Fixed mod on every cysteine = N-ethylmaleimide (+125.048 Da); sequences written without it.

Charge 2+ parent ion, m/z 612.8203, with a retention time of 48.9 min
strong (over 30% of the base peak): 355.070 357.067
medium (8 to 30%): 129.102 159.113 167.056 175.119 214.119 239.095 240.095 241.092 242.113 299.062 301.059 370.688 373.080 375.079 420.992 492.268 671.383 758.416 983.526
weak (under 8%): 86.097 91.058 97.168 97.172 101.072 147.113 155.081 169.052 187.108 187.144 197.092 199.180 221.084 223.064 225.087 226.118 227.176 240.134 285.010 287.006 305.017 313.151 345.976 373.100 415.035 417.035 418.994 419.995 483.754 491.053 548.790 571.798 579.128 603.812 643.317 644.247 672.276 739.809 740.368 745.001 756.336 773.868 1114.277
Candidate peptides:
1. (+26.02)-QSPQSPTQAVR: 85%
PTMs: an acetaldehyde adduct on the N-terminus; Theoretical neutral mass: 1223.6258 Da; Bond coverage: 5 of 10; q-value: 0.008; Species: Drosophila melanogaster; Measured neutral mass: 1223.626 Da; Residues the ladder does not order: P3-Q4, P6-V10
Ion assignments:
ion	m/z
Q immonium	101.072
b1	155.081
y1	175.119
a2	214.119
b2-NH3	225.087
b2	242.113
y9-NH3^2	483.754
y9^2	492.268
p-H2O^2	603.812
y6	671.383
y7	758.416
y9	983.526

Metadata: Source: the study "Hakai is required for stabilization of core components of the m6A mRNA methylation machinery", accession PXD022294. Sampled organism(s): Drosophila melanogaster. Enzymatic digestion was performed using trypsin. The fragmentation method was HCD, and the measurements were made on Q Exactive Plus.